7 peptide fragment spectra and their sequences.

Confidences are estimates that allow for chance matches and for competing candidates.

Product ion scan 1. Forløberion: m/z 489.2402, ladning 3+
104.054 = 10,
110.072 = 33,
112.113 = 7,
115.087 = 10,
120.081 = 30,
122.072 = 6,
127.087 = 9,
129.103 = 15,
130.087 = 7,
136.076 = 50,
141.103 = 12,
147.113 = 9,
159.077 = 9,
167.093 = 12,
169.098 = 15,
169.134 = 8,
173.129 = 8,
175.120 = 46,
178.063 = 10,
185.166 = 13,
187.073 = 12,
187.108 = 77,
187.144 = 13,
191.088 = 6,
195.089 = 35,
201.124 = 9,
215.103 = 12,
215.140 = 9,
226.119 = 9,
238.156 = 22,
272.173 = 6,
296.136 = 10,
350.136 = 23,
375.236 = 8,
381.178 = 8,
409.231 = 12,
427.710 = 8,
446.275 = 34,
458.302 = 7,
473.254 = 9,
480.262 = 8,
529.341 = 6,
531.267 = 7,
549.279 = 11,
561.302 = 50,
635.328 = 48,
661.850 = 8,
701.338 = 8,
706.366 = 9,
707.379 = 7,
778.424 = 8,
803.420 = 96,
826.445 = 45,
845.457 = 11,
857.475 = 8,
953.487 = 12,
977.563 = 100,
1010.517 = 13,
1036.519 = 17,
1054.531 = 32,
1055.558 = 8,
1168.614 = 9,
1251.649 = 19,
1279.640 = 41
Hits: {"DVGEYVPAPEHPR": 0.99}
Mods: none
Elemental formula: C65H96N18O21
Calculated monoisotopic mass: 1464.6997 Da
Precursor error: -0.7 ppm
Fragment assignments:
104.054 = 10 ?,
110.072 = 33 imm. H,
112.113 = 7 ?,
115.087 = 10 ?,
120.081 = 30 ?,
122.072 = 6 ?,
127.087 = 9 ?,
129.103 = 15 ?,
130.087 = 7 ?,
136.076 = 50 imm. Y,
141.103 = 12 ?,
147.113 = 9 ?,
159.077 = 9 ?,
167.093 = 12 ?,
169.098 = 15 ?,
169.134 = 8 ?,
173.129 = 8 ?,
175.120 = 46 y1,
178.063 = 10 ?,
185.166 = 13 ?,
187.073 = 12 ?,
187.108 = 77 a2,
187.144 = 13 ?,
191.088 = 6 ?,
195.089 = 35 ?,
201.124 = 9 ?,
215.103 = 12 b2,
215.140 = 9 ?,
226.119 = 9 ?,
238.156 = 22 ?,
272.173 = 6 y2,
296.136 = 10 ?,
350.136 = 23 internal GEY,
375.236 = 8 ?,
381.178 = 8 ?,
409.231 = 12 y3,
427.710 = 8 ?,
446.275 = 34 ?,
458.302 = 7 ?,
473.254 = 9 ?,
480.262 = 8 ?,
529.341 = 6 ?,
531.267 = 7 ?,
549.279 = 11 ?,
561.302 = 50 ?,
635.328 = 48 y5,
661.850 = 8 ?,
701.338 = 8 ?,
706.366 = 9 y6,
707.379 = 7 ?,
778.424 = 8 ?,
803.420 = 96 y7,
826.445 = 45 ?,
845.457 = 11 ?,
857.475 = 8 ?,
953.487 = 12 ?,
977.563 = 100 ?,
1010.517 = 13 ?,
1036.519 = 17 ?,
1054.531 = 32 ?,
1055.558 = 8 ?,
1168.614 = 9 ?,
1251.649 = 19 ?,
1279.640 = 41 ?

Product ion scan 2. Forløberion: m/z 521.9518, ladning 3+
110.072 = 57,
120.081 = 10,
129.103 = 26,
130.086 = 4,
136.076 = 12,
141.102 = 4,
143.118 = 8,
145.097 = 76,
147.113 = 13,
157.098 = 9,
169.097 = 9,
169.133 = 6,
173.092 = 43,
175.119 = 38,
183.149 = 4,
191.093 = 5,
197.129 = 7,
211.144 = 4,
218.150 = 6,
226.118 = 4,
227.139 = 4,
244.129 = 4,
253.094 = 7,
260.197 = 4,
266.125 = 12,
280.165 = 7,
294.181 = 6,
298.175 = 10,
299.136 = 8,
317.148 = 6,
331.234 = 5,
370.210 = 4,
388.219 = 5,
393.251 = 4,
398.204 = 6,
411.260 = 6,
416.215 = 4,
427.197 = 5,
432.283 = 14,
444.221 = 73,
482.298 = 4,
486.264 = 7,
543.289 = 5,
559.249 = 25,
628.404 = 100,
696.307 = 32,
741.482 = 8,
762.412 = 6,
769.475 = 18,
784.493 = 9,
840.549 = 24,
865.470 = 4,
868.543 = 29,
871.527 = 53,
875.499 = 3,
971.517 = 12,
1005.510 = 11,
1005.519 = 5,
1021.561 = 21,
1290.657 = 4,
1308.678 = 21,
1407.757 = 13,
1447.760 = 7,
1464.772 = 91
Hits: {"VGVFRPLVHDGPDR": 0.99}
Mods: none
Elemental formula: C70H110N22O19
Calculated monoisotopic mass: 1562.8318 Da
Precursor error: +1.2 ppm
Fragment assignments:
110.072 = 57 imm. H,
120.081 = 10 imm. F,
129.103 = 26 a2,
130.086 = 4 ?,
136.076 = 12 ?,
141.102 = 4 ?,
143.118 = 8 ?,
145.097 = 76 ?,
147.113 = 13 ?,
157.098 = 9 b2,
169.097 = 9 ?,
169.133 = 6 ?,
173.092 = 43 ?,
175.119 = 38 y1,
183.149 = 4 internal PL-28,
191.093 = 5 ?,
197.129 = 7 ?,
211.144 = 4 internal PL,
218.150 = 6 ?,
226.118 = 4 ?,
227.139 = 4 ?,
244.129 = 4 ?,
253.094 = 7 internal HD,
260.197 = 4 ?,
266.125 = 12 ?,
280.165 = 7 ?,
294.181 = 6 ?,
298.175 = 10 ?,
299.136 = 8 ?,
317.148 = 6 ?,
331.234 = 5 ?,
370.210 = 4 ?,
388.219 = 5 ?,
393.251 = 4 ?,
398.204 = 6 ?,
411.260 = 6 ?,
416.215 = 4 ?,
427.197 = 5 y4-17,
432.283 = 14 ?,
444.221 = 73 y4,
482.298 = 4 ?,
486.264 = 7 ?,
543.289 = 5 ?,
559.249 = 25 y5,
628.404 = 100 ?,
696.307 = 32 y6,
741.482 = 8 a7,
762.412 = 6 ?,
769.475 = 18 b7,
784.493 = 9 ?,
840.549 = 24 a8,
865.470 = 4 ?,
868.543 = 29 b8,
871.527 = 53 ?,
875.499 = 3 ?,
971.517 = 12 ?,
1005.510 = 11 y9,
1005.519 = 5 ?,
1021.561 = 21 ?,
1290.657 = 4 ?,
1308.678 = 21 y11,
1407.757 = 13 y12,
1447.760 = 7 y13-17,
1464.772 = 91 y13

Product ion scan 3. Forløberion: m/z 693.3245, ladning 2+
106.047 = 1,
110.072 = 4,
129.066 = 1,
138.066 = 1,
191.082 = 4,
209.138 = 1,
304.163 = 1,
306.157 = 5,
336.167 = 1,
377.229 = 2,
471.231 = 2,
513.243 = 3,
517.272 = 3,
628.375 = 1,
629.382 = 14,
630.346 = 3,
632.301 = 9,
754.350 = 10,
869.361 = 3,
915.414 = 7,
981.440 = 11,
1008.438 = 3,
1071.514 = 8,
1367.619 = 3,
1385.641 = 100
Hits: {"GAADRPADDRPTSG": 0.90}
Mods: none
Elemental formula: C54H88N20O23
Calculated monoisotopic mass: 1384.6331 Da
Precursor error: +1.0 ppm
Fragment assignments:
106.047 = 1 ?,
110.072 = 4 ?,
129.066 = 1 b2,
138.066 = 1 ?,
191.082 = 4 ?,
209.138 = 1 ?,
304.163 = 1 ?,
306.157 = 5 ?,
336.167 = 1 ?,
377.229 = 2 ?,
471.231 = 2 b5,
513.243 = 3 b10^2,
517.272 = 3 y5,
628.375 = 1 ?,
629.382 = 14 ?,
630.346 = 3 ?,
632.301 = 9 y6,
754.350 = 10 b8,
869.361 = 3 b9,
915.414 = 7 y9,
981.440 = 11 ?,
1008.438 = 3 b10-17,
1071.514 = 8 y10,
1367.619 = 3 ?,
1385.641 = 100 precursor

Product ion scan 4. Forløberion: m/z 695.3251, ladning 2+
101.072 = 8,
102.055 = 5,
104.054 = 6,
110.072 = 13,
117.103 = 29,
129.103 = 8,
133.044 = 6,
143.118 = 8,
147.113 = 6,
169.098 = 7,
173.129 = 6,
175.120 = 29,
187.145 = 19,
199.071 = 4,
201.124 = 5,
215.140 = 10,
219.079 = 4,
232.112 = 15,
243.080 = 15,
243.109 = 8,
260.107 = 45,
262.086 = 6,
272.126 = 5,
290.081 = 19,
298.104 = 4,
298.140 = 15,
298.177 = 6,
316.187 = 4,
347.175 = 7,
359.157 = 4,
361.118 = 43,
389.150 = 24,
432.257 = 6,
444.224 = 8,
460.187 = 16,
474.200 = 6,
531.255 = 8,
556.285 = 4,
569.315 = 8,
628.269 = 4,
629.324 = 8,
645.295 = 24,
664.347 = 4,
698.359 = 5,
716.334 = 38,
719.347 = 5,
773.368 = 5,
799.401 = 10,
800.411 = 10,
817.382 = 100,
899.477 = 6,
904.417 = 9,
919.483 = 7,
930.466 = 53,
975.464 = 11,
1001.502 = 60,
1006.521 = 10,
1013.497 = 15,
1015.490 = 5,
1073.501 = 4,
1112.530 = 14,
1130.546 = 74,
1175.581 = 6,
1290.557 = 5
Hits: {"VC[Carbamidomethyl]EALTANSGPDR": 0.99}
Mods: carbamidomethylation on C2
Elemental formula: C55H92N18O22S
Calculated monoisotopic mass: 1388.6354 Da
Precursor error: +0.2 ppm
Fragment assignments:
101.072 = 8 ?,
102.055 = 5 imm. E,
104.054 = 6 ?,
110.072 = 13 ?,
117.103 = 29 ?,
129.103 = 8 ?,
133.044 = 6 imm. C(cam),
143.118 = 8 ?,
147.113 = 6 ?,
169.098 = 7 ?,
173.129 = 6 ?,
175.120 = 29 y1,
187.145 = 19 internal LT-28,
199.071 = 4 ?,
201.124 = 5 ?,
215.140 = 10 internal LT,
219.079 = 4 ?,
232.112 = 15 a2,
243.080 = 15 ?,
243.109 = 8 ?,
260.107 = 45 b2,
262.086 = 6 internal C[Carbamidomethyl]E-28,
272.126 = 5 ?,
290.081 = 19 internal C[Carbamidomethyl]E,
298.104 = 4 ?,
298.140 = 15 ?,
298.177 = 6 ?,
316.187 = 4 ?,
347.175 = 7 ?,
359.157 = 4 ?,
361.118 = 43 internal C[Carbamidomethyl]EA,
389.150 = 24 b3,
432.257 = 6 ?,
444.224 = 8 y4,
460.187 = 16 b4,
474.200 = 6 internal C[Carbamidomethyl]EAL,
531.255 = 8 y5,
556.285 = 4 ?,
569.315 = 8 ?,
628.269 = 4 y6-17,
629.324 = 8 ?,
645.295 = 24 y6,
664.347 = 4 ?,
698.359 = 5 ?,
716.334 = 38 y7,
719.347 = 5 ?,
773.368 = 5 ?,
799.401 = 10 ?,
800.411 = 10 ?,
817.382 = 100 y8,
899.477 = 6 ?,
904.417 = 9 ?,
919.483 = 7 ?,
930.466 = 53 y9,
975.464 = 11 ?,
1001.502 = 60 y10,
1006.521 = 10 ?,
1013.497 = 15 ?,
1015.490 = 5 ?,
1073.501 = 4 ?,
1112.530 = 14 y11-18,
1130.546 = 74 y11,
1175.581 = 6 ?,
1290.557 = 5 ?

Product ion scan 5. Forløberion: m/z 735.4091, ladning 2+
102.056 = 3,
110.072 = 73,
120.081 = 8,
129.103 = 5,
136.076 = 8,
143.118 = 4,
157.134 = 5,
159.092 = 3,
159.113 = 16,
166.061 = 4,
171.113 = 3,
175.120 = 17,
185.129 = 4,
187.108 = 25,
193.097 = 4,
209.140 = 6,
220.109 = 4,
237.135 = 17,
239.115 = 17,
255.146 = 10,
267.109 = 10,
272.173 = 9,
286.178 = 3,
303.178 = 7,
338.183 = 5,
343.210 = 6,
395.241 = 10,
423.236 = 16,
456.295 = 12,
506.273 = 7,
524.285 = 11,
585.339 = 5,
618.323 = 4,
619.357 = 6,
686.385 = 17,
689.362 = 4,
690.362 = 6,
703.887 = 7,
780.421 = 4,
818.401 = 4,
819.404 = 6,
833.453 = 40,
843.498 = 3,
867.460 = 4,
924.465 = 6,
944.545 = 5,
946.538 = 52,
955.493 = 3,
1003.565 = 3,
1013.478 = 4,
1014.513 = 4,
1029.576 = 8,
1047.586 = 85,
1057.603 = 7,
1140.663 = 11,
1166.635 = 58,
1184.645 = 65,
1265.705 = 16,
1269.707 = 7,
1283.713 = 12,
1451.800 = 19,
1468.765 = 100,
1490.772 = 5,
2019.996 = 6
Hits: {"SVVHTLFTEIAPR": 0.99}
Mods: none
Elemental formula: C67H108N18O19
Calculated monoisotopic mass: 1468.8038 Da
Precursor error: -0.1 ppm
Fragment assignments:
102.056 = 3 imm. E,
110.072 = 73 imm. H,
120.081 = 8 imm. F,
129.103 = 5 ?,
136.076 = 8 ?,
143.118 = 4 ?,
157.134 = 5 internal IA-28,
159.092 = 3 ?,
159.113 = 16 a2,
166.061 = 4 ?,
171.113 = 3 ?,
175.120 = 17 y1,
185.129 = 4 internal IA,
187.108 = 25 b2,
193.097 = 4 ?,
209.140 = 6 internal VH-28,
220.109 = 4 ?,
237.135 = 17 internal VH,
239.115 = 17 internal HT,
255.146 = 10 y2-17,
267.109 = 10 ?,
272.173 = 9 y2,
286.178 = 3 b3,
303.178 = 7 ?,
338.183 = 5 internal VHT,
343.210 = 6 y3,
395.241 = 10 a4,
423.236 = 16 b4,
456.295 = 12 y4,
506.273 = 7 b5-18,
524.285 = 11 b5,
585.339 = 5 y5,
618.323 = 4 ?,
619.357 = 6 b6-18,
686.385 = 17 y6,
689.362 = 4 ?,
690.362 = 6 ?,
703.887 = 7 ?,
780.421 = 4 ?,
818.401 = 4 ?,
819.404 = 6 ?,
833.453 = 40 y7,
843.498 = 3 ?,
867.460 = 4 ?,
924.465 = 6 ?,
944.545 = 5 ?,
946.538 = 52 y8,
955.493 = 3 ?,
1003.565 = 3 ?,
1013.478 = 4 ?,
1014.513 = 4 ?,
1029.576 = 8 y9-18,
1047.586 = 85 y9,
1057.603 = 7 ?,
1140.663 = 11 ?,
1166.635 = 58 y10-18,
1184.645 = 65 y10,
1265.705 = 16 y11-18,
1269.707 = 7 ?,
1283.713 = 12 y11,
1451.800 = 19 ?,
1468.765 = 100 ?,
1490.772 = 5 ?,
2019.996 = 6 ?

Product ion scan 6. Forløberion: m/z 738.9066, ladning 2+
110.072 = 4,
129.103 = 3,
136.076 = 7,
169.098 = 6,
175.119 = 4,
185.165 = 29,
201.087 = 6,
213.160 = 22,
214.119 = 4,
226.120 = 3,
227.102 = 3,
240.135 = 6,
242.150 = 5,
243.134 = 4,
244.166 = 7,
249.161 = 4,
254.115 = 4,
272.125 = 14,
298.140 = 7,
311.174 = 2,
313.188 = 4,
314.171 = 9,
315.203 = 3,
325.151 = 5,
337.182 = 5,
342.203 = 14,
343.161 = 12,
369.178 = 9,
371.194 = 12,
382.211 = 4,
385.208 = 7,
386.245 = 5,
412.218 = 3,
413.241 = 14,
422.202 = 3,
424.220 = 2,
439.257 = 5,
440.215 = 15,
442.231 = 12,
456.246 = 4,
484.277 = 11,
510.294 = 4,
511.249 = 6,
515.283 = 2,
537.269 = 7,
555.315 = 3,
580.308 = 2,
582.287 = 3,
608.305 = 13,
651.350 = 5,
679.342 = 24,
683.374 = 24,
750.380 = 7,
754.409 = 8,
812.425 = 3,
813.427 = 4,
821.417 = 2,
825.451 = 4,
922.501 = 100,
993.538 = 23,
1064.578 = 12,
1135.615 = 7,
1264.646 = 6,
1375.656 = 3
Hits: {"VIEAAAPAAPAEAAPK": 0.99}
Mods: none
Elemental formula: C66H109N17O21
Calculated monoisotopic mass: 1475.7984 Da
Precursor error: +0.2 ppm
Fragment assignments:
110.072 = 4 ?,
129.103 = 3 y1-18,
136.076 = 7 ?,
169.098 = 6 internal AP,
175.119 = 4 ?,
185.165 = 29 a2,
201.087 = 6 internal EA,
213.160 = 22 b2,
214.119 = 4 internal AAA,
226.120 = 3 ?,
227.102 = 3 ?,
240.135 = 6 internal AAP,
242.150 = 5 ?,
243.134 = 4 internal IE,
244.166 = 7 y2,
249.161 = 4 ?,
254.115 = 4 internal EAA-18,
272.125 = 14 internal EAA,
298.140 = 7 internal PAE,
311.174 = 2 internal AAAP,
313.188 = 4 ?,
314.171 = 9 internal IEA,
315.203 = 3 y3,
325.151 = 5 ?,
337.182 = 5 ?,
342.203 = 14 b3,
343.161 = 12 internal EAAA,
369.178 = 9 internal APAE,
371.194 = 12 ?,
382.211 = 4 ?,
385.208 = 7 internal IEAA,
386.245 = 5 y4,
412.218 = 3 ?,
413.241 = 14 b4,
422.202 = 3 ?,
424.220 = 2 ?,
439.257 = 5 ?,
440.215 = 15 internal PAEAA,
442.231 = 12 ?,
456.246 = 4 ?,
484.277 = 11 b5,
510.294 = 4 ?,
511.249 = 6 ?,
515.283 = 2 y5,
537.269 = 7 internal PAAPAE,
555.315 = 3 b6,
580.308 = 2 ?,
582.287 = 3 ?,
608.305 = 13 ?,
651.350 = 5 ?,
679.342 = 24 ?,
683.374 = 24 y7,
750.380 = 7 ?,
754.409 = 8 y8,
812.425 = 3 ?,
813.427 = 4 ?,
821.417 = 2 ?,
825.451 = 4 y9,
922.501 = 100 y10,
993.538 = 23 y11,
1064.578 = 12 y12,
1135.615 = 7 y13,
1264.646 = 6 y14,
1375.656 = 3 ?

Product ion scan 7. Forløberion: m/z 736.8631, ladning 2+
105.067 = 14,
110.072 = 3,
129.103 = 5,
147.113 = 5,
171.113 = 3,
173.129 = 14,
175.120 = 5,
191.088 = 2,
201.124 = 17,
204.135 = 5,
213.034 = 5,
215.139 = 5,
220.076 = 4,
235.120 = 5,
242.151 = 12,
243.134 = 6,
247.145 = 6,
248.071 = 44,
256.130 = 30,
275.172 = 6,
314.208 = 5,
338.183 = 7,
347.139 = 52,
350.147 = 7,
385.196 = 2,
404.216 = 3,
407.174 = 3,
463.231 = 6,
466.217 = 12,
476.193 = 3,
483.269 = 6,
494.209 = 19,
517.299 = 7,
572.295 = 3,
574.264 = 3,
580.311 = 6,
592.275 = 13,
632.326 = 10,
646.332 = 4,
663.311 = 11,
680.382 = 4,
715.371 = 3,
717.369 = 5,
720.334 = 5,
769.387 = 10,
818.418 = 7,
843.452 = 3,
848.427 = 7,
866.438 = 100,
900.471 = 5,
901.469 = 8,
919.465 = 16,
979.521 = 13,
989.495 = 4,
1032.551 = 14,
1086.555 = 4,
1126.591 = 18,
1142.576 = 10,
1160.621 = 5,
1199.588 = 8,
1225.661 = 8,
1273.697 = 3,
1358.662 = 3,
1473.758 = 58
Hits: {"SC[Carbamidomethyl]VFIPHDLEAGK": 0.99}
Mods: carbamidomethylation on C2
Elemental formula: C65H101N17O20S
Calculated monoisotopic mass: 1471.7129 Da
Precursor error: -0.9 ppm
Fragment assignments:
105.067 = 14 ?,
110.072 = 3 imm. H,
129.103 = 5 y1-18,
147.113 = 5 y1,
171.113 = 3 ?,
173.129 = 14 ?,
175.120 = 5 ?,
191.088 = 2 ?,
201.124 = 17 ?,
204.135 = 5 y2,
213.034 = 5 ?,
215.139 = 5 internal LE-28,
220.076 = 4 a2,
235.120 = 5 internal PH,
242.151 = 12 ?,
243.134 = 6 internal LE,
247.145 = 6 internal VF,
248.071 = 44 b2,
256.130 = 30 ?,
275.172 = 6 y3,
314.208 = 5 ?,
338.183 = 7 ?,
347.139 = 52 b3,
350.147 = 7 internal PHD,
385.196 = 2 y7^2,
404.216 = 3 y4,
407.174 = 3 internal C[Carbamidomethyl]VF,
463.231 = 6 internal IPHD,
466.217 = 12 ?,
476.193 = 3 b4-18,
483.269 = 6 ?,
494.209 = 19 b4,
517.299 = 7 y5,
572.295 = 3 ?,
574.264 = 3 ?,
580.311 = 6 ?,
592.275 = 13 internal PHDLE,
632.326 = 10 y6,
646.332 = 4 ?,
663.311 = 11 internal PHDLEA,
680.382 = 4 ?,
715.371 = 3 ?,
717.369 = 5 ?,
720.334 = 5 ?,
769.387 = 10 y7,
818.418 = 7 ?,
843.452 = 3 ?,
848.427 = 7 y8-18,
866.438 = 100 y8,
900.471 = 5 ?,
901.469 = 8 ?,
919.465 = 16 ?,
979.521 = 13 y9,
989.495 = 4 ?,
1032.551 = 14 ?,
1086.555 = 4 ?,
1126.591 = 18 y10,
1142.576 = 10 ?,
1160.621 = 5 ?,
1199.588 = 8 ?,
1225.661 = 8 y11,
1273.697 = 3 ?,
1358.662 = 3 ?,
1473.758 = 58 ?

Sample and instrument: Organism: Streptomyces rimosus subsp. rimosus. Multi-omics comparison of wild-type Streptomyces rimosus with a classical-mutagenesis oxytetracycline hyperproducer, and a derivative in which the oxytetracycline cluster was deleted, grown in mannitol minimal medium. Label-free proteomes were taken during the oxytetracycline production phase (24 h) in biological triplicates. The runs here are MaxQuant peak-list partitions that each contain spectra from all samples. Protein cleavage by trypsin. Which instrument? Q Exactive HF. Fragments with a clear isotope pattern were recalculated as singly charged ions.